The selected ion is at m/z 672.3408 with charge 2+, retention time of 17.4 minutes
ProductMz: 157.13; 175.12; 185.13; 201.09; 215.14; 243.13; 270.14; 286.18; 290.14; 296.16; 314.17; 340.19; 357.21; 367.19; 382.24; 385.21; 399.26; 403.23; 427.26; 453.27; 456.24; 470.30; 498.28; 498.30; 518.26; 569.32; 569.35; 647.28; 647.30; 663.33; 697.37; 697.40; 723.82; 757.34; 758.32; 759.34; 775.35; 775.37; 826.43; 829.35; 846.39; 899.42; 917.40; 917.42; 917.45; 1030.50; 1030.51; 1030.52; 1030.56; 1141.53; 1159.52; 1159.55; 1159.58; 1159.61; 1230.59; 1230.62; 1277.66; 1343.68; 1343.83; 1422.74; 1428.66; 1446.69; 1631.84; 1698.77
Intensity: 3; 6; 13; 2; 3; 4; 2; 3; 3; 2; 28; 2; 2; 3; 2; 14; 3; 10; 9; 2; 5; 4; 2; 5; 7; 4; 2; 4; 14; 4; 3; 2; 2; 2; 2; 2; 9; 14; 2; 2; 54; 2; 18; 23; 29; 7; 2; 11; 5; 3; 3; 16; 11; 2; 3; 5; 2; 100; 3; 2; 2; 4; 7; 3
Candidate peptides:
1) IAELAAQEDLDR (confidence 99%)
Calculated mass: 1342.6729 Da | Precursor error: -4.3 ppm | Intensity explained: 70% | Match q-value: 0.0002 | Order taken from the database: none
Peaks accounted for:
  157.13 a2
  175.12 y1
  185.13 b2
  215.14 internal EL-CO
  243.13 internal EL
  286.18 a3
  290.14 y2
  296.16 b3-H2O
  314.17 b3
  385.21 internal AELA
  399.26 a4
  403.23 y3
  427.26 b4
  470.30 a5
  498.30 b5
  518.26 y4
  569.32 b6
  647.30 y5
  663.33 precursor-H2O++
  697.40 b7
  757.34 y6-H2O
  758.32 y6-NH3
  775.37 y6
  826.43 b8
  829.35 y7-NH3
  846.39 y7
  899.42 y8-H2O
  917.42 y8
  1030.51 y9
  1141.53 y10-H2O
  1159.55 y10
  1230.59 y11
  1343.68 precursor

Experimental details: Recorded for this sample: organism: Mycobacterium bovis BCG; medium: Sauton medium; extract: SDS-PAGE gel band, in-gel trypsin digest. For digestion, trypsin was used. Acquisition was done on TripleTOF 5600.